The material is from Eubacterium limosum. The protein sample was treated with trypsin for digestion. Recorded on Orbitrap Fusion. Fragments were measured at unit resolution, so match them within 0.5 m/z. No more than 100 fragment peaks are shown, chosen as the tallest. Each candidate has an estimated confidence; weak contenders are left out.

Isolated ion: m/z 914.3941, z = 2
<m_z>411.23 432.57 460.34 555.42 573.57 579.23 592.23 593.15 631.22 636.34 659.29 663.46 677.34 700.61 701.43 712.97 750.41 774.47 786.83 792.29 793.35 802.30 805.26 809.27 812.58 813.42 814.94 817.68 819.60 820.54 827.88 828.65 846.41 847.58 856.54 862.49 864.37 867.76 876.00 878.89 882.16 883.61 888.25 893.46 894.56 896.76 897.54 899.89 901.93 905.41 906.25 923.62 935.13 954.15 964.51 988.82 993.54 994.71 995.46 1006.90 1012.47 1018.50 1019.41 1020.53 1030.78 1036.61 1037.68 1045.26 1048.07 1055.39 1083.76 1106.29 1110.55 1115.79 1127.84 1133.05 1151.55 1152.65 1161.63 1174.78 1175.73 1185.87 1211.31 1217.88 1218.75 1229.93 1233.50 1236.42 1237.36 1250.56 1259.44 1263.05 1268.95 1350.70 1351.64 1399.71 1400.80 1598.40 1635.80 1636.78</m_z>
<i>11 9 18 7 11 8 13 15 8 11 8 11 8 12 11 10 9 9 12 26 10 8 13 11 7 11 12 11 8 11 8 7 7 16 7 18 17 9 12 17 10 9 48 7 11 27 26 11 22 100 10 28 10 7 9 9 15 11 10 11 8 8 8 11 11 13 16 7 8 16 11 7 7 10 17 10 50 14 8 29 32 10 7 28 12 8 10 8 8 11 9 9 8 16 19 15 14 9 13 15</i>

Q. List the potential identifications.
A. M(ox)DSDLVDIMEAC(cam)IDGK
Estimated probability: 99%
Close rivals: -

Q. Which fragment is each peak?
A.
ion	m/z
y10	1151.55
b7 or y7	792.29
y10 13C	1152.65
y5	592.23
y6	663.46
y11	1250.56
y9-H2O or b9-H2O	1018.50
b11	1236.42
b6	677.34
b6-H2O	659.29

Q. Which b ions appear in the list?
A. b6 and b11.

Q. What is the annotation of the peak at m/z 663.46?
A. m/z 663.46 corresponds to y6, i.e. the last 6 residues (ACIDGK), charge 1+.